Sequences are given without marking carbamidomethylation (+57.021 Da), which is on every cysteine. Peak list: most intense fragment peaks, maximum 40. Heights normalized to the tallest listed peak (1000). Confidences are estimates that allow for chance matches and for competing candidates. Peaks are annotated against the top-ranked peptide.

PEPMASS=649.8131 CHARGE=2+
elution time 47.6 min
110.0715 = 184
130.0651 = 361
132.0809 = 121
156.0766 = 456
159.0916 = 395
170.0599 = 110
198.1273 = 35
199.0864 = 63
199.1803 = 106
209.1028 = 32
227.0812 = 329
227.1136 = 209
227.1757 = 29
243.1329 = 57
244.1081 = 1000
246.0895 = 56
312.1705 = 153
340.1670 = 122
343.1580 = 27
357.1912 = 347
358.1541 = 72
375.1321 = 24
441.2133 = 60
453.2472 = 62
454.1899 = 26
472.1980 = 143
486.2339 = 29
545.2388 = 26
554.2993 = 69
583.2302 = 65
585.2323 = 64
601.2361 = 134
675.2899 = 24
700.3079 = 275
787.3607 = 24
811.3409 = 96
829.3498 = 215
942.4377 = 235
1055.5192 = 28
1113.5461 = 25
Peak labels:
- y1 +H, 156.0766
- y2 +A, 227.1136
- y3 +M, 358.1541
- y4 +N, 472.1980
- y5 +E, 601.2361
- y6 +V, 700.3079
- y7 +E, 829.3498
- y8 +I, 942.4377
- y9 +I, 1055.5192
- b2 +WG, 244.1081
- b3 +I, 357.1912
- y2-18, 209.1028
- y4-18, 454.1899
- y5-18, 583.2302
- y7-18, 811.3409
- int. II-28, 199.1803
- int. II, 227.1757
- int. IE, 243.1329
- int. NM, 246.0895
- int. VEN, 343.1580
- int. ENM, 375.1321
- immonium H, 110.0715
- immonium W, 159.0916
Potential peptides:
  WGIIEVENMAH (prob. 99%)
Calculated mass: 1297.6125 Da
Precursor mass error: -0.7 ppm
Intensity explained: 72%
Organism: Homo sapiens

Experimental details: The sample was sourced from Homo sapiens. Fragmentation | HCD.